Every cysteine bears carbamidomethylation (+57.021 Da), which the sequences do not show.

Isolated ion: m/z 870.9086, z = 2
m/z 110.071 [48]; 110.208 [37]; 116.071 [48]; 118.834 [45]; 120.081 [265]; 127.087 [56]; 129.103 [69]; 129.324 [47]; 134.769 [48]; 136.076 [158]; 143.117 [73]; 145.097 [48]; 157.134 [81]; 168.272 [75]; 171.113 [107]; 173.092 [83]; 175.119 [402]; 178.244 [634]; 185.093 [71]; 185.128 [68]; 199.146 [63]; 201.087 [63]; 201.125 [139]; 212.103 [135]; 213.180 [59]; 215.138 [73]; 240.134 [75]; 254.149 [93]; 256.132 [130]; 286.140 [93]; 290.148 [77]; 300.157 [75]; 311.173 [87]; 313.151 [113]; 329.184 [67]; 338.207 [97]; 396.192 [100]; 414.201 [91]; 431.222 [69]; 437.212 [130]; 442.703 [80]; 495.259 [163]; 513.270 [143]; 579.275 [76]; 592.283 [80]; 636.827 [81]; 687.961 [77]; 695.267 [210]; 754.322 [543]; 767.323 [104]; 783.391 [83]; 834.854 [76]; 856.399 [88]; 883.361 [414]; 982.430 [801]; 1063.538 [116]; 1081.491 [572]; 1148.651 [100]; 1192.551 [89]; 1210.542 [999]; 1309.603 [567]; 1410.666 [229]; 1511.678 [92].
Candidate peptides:
1. GTATTVEVVEGMEFDR	99%
Modifications: none
Theoretical neutral mass: 1739.8036 Da
Intensity explained: 60%
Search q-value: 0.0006
Neutral mass: 1739.803 Da
Fragment assignments: {"y1": 175.119, "y2": 290.148, "y3": 437.212, "y6": 754.322, "y7": 883.361, "y8": 982.430, "y9": 1081.491, "y10": 1210.542, "y11": 1309.603, "y12": 1410.666, "y13": 1511.678, "y10-H2O": 1192.551, "b3-H2O": 212.103, "b4-H2O": 313.151, "b5-H2O": 414.201, "b6-H2O": 513.270, "int. TA-CO": 145.097, "int. TA": 173.092, "int. TV": 201.125, "int. VEG": 286.140, "immonium F": 120.081}

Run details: Origin (species): Moorella thermoacetica ATCC 39073. Sample details: strain: ATCC 39073. Protease: trypsin. Data were collected with HCD fragmentation on Orbitrap Fusion Lumos.